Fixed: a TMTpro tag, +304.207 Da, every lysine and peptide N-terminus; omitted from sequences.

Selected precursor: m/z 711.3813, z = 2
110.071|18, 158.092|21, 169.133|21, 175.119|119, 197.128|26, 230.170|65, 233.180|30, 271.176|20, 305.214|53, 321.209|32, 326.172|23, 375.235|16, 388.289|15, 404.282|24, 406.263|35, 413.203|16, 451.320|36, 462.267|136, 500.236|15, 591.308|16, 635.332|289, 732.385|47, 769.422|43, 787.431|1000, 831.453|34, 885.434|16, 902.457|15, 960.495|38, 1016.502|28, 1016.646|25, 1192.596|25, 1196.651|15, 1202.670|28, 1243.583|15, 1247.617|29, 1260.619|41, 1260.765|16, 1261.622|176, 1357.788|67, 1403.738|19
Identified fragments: 158.092 [y1-NH3], 169.133 [internal PV-CO], 175.119 [y1], 197.128 [internal PV], 271.176 [y2-NH3], 305.214 [whole tag], 326.172 [internal PVE], 375.235 [y3], 406.263 [b1], 413.203 [internal PVES], 462.267 [y4], 500.236 [y9-NH3(2+)], 591.308 [y5], 635.332 [b3], 732.385 [b4], 769.422 [y7-H2O], 787.431 [y7], 831.453 [b5], 885.434 [y8-NH3], 902.457 [y8], 960.495 [b6], 1016.502 [y9]
Putative peptide: TNDPVESSLR - firm
Modified residues: only the fixed ones; Calculated monoisotopic mass: 1420.7483 Da; Error: -0.2 ppm; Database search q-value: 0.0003; Stretches of unproven order: S8-L9

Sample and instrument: Species: Mus musculus. Conditions of this sample: strain: C57BL/6J; genotype: wild type; mixed in run: ages 6, 15, 24 and 30 months. Enzymatic digestion was performed using trypsin. What were the spectra measured on? Orbitrap Fusion Lumos.